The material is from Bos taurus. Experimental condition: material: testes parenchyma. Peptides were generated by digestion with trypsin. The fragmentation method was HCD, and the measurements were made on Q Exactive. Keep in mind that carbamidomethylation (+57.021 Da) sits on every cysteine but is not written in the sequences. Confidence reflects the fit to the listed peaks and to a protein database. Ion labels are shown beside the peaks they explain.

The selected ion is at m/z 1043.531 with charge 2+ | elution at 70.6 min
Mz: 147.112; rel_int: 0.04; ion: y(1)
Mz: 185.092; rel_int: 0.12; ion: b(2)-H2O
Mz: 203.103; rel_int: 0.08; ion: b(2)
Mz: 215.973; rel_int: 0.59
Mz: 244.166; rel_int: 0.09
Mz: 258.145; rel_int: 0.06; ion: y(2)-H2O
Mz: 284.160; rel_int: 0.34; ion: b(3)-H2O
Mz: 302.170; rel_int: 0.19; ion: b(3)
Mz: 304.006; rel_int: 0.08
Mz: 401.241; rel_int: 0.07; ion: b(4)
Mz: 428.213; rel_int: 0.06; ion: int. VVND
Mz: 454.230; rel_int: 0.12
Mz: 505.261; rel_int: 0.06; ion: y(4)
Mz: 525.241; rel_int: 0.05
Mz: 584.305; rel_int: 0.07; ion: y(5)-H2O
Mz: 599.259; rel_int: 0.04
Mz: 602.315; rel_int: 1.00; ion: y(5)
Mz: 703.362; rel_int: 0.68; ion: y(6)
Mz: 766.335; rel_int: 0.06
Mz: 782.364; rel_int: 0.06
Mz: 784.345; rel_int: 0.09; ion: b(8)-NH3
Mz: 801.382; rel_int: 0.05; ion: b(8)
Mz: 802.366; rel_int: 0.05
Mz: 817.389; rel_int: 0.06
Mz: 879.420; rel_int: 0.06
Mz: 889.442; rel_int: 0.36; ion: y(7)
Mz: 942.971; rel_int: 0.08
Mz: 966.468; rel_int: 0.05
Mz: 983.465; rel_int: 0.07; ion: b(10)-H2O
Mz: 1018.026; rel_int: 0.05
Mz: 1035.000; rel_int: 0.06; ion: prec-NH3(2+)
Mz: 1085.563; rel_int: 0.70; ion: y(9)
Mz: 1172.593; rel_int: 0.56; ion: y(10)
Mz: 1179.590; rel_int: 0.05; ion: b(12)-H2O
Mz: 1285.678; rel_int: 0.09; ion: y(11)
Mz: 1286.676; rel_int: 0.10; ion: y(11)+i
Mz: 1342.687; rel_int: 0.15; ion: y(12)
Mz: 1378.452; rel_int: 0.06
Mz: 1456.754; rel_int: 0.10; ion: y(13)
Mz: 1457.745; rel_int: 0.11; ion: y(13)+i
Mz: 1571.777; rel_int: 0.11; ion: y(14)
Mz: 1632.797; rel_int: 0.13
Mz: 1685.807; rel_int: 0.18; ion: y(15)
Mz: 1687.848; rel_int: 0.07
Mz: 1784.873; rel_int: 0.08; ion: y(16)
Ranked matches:
  TTVVNDNGLSPVWTPTQEK: 0.99
Mods: none
Elemental formula: C91H144N24O32
Share of listed intensity explained: 77%
Protein: 1-phosphatidylinositol 4,5-bisphosphate phosphodiesterase gamma (PLCG2, A0AAA9S613)
Protein positions: 1156-1174
Residues whose order the peaks leave open: P11-V12, T16-E18